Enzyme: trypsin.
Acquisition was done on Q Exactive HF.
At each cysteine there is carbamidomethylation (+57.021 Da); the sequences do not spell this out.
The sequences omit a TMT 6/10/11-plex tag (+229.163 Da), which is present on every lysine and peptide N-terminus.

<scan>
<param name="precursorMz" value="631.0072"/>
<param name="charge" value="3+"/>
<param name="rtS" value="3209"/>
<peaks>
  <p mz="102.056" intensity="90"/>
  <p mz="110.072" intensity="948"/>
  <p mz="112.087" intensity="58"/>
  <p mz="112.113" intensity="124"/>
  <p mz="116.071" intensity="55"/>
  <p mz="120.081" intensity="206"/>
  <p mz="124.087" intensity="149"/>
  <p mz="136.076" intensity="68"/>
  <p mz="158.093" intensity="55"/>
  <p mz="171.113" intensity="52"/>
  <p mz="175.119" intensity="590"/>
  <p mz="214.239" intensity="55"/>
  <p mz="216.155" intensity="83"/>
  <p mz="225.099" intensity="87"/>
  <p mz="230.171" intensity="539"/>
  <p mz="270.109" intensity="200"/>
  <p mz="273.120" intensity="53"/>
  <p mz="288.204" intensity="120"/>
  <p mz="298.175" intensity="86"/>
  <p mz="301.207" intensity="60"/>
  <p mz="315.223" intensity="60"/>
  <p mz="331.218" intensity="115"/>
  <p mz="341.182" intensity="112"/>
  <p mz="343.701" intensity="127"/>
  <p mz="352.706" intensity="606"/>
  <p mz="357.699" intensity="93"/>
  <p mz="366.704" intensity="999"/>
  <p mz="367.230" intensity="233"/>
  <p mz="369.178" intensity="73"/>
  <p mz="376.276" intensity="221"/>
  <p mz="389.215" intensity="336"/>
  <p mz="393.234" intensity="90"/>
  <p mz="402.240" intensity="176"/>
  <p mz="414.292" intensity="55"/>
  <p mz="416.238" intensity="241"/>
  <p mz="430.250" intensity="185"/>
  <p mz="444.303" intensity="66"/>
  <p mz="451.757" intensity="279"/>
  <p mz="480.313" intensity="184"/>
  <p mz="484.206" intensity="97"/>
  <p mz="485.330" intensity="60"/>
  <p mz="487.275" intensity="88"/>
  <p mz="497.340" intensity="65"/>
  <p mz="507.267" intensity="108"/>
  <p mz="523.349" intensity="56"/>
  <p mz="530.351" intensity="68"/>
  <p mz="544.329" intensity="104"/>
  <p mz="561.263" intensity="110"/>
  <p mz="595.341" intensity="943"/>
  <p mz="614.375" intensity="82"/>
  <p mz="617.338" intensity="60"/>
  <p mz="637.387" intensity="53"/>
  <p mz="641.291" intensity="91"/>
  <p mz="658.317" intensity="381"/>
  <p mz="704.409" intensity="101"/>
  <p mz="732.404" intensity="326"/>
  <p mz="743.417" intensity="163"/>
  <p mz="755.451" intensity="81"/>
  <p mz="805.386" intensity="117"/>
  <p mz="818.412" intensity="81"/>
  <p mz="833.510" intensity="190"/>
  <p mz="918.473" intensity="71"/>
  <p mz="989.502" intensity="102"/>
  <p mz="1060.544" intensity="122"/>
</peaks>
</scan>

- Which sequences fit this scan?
  HLDHVAALFPGDVDR
Posterior probability: 99%

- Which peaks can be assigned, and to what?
    110.072 imm H
  112.087 imm R-NH3
  120.081 imm F
  158.093 y1-NH3
  171.113 VA internal
  175.119 y1
  230.171 intact tag
  270.109 PGD internal
  273.120 y2-NH3
  298.175 b3++
  357.699 b4-H2O++
  366.704 b4++
  367.230 b1
  369.178 PGDV internal
  389.215 y3
  416.238 b5++
  451.757 b6++
  480.313 b2
  484.206 PGDVD internal
  487.275 b7++
  561.263 y5
  595.341 b3
  641.291 y6-NH3
  658.317 y6
  704.409 a4
  732.404 b4
  805.386 y7
  918.473 y8
  989.502 y9
  1060.544 y10

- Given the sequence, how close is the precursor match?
  The expected m/z is 631.0056, making the error +2.5 ppm.

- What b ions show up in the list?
  b1, b2, b3, b4, b5, b6 and b7.

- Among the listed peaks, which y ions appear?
  y1, y3, y5, y6, y7, y8, y9 and y10.